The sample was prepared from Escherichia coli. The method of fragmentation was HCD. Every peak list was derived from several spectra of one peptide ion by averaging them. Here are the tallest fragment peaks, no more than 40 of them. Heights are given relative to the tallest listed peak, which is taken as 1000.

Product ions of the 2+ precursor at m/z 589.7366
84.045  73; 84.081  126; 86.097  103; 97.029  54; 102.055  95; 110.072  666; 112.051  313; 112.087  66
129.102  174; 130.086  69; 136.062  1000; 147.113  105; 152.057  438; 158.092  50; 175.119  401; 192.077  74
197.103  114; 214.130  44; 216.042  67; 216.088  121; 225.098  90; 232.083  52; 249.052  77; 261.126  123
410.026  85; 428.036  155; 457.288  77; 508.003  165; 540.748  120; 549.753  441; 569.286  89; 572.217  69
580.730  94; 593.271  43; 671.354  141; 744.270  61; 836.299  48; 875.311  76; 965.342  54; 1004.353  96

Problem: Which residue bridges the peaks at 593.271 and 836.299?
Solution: The gap amounts to 243.028; the matching residue is tyrosine (Y) with phosphorylation at residue mass 243.030.

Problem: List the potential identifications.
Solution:
* GREY[Phospho]SAMER (prob. 99%)

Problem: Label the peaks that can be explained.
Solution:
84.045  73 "Imm-E-H2O"; 84.081  126 "?"; 86.097  103 "?"; 97.029  54 "?"; 102.055  95 "Imm-E"; 110.072  666 "?"; 112.051  313 "?"; 112.087  66 "Imm-R-NH3"
129.102  174 "?"; 130.086  69 "?"; 136.062  1000 "?"; 147.113  105 "?"; 152.057  438 "?"; 158.092  50 "y1-NH3"; 175.119  401 "y1"; 192.077  74 "?"
197.103  114 "b2-NH3"; 214.130  44 "b2"; 216.042  67 "Imm-Y(ph)"; 216.088  121 "?"; 225.098  90 "?"; 232.083  52 "?"; 249.052  77 "?"; 261.126  123 "?"
410.026  85 "?"; 428.036  155 "?"; 457.288  77 "?"; 508.003  165 "?"; 540.748  120 "p-H3PO4^2"; 549.753  441 "?"; 569.286  89 "?"; 572.217  69 "?"
580.730  94 "p-H2O^2"; 593.271  43 "y5"; 671.354  141 "?"; 744.270  61 "b6"; 836.299  48 "y6"; 875.311  76 "b7"; 965.342  54 "y7"; 1004.353  96 "b8"

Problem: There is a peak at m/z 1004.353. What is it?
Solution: Identity of m/z 1004.353: b8 - the first 8 residues (GREYSAME), charge 1+.

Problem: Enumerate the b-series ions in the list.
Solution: b2, b6, b7 and b8.

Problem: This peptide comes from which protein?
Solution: DNA-binding dual transcriptional regulator OmpR (ompR, P0AA16), residues 191 to 199.

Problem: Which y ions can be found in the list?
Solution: y1, y5, y6 and y7.